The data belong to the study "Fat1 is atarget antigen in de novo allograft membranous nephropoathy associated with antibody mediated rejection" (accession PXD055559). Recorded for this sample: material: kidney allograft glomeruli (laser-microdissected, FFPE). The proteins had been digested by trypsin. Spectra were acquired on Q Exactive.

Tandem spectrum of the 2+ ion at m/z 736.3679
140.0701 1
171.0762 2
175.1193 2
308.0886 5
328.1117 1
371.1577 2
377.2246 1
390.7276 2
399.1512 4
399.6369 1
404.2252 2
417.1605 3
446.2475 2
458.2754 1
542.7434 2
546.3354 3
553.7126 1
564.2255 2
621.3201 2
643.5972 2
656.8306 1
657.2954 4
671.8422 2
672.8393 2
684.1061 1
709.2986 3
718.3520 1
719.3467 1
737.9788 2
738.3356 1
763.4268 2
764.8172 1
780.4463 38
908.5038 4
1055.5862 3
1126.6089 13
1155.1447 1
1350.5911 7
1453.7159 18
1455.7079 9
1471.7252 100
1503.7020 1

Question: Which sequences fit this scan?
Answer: ETDAFQPHK(me)QTR
Confidence: 90%
Competing matches: none found

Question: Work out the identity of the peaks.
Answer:
175.1193: y1
404.2252: y3
546.3354: y4
780.4463: y6
390.7276: y6++
908.5038: y7
1055.5862: y8
1126.6089: y9
621.3201: y10++
671.8422: y11++
417.1605: b4
564.2255: b5
763.4268: y6-NH3
446.2475: y7-NH3++
328.1117: b3-H2O
399.1512: b4-H2O
1471.7252: parent

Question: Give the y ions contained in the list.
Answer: y1, y3, y4, y6, y7, y8, y9, y10 and y11.

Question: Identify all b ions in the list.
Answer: b4 and b5.

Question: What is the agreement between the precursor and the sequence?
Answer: The computed m/z is 736.3680; the error is therefore -0.2 ppm.